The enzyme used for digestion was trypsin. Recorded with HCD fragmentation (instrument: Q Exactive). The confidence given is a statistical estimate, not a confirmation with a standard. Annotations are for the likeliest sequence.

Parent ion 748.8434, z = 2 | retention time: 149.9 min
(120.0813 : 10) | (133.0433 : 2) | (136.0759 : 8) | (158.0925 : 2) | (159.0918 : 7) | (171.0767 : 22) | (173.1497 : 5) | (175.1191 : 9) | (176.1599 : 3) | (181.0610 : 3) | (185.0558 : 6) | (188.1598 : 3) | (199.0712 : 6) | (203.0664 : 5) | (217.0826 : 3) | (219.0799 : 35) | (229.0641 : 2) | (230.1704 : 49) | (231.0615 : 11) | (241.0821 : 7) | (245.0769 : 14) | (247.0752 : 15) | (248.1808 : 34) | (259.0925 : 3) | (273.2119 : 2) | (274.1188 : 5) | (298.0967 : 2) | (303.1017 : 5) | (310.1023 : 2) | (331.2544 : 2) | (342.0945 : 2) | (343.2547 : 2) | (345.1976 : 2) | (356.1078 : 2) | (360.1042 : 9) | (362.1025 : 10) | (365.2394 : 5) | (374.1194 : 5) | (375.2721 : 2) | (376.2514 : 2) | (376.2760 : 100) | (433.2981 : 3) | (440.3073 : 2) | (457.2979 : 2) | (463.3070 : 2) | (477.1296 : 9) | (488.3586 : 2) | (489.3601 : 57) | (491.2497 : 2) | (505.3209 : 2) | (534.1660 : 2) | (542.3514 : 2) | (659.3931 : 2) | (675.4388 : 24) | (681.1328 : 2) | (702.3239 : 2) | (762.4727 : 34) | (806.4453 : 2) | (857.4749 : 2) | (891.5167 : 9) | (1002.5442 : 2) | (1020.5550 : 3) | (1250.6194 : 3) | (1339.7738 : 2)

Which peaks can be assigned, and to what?
| m/z | ion |
|---|---|
| 376.2760 | y1 |
| 489.3601 | y2 |
| 675.4388 | y3 |
| 762.4727 | y4 |
| 891.5167 | y5 |
| 1020.5550 | y6 |
| 1250.6194 | y8 |
| 247.0752 | b2 |
| 362.1025 | b3 |
| 477.1296 | b4 |
| 1002.5442 | y6-H2O |
| 229.0641 | b2-H2O |
| 219.0799 | a2 |
| 199.0712 | int. ES-H2O |
| 203.0664 | int. DD-CO |
| 217.0826 | int. ES |
| 231.0615 | int. DD |
| 241.0821 | int. EE-H2O |
| 245.0769 | int. DE |
| 259.0925 | int. EE |
| 274.1188 | int. SW |
| 342.0945 | int. DDE-H2O |
| 356.1078 | int. DEE-H2O |
| 360.1042 | int. DDE |
| 374.1194 | int. DEE |
| 159.0918 | immonium W |
| 230.1704 | intact tag |

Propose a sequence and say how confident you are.
1) DMDDEESWIK(tmt) | 99%

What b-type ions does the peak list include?
b2, b3 and b4.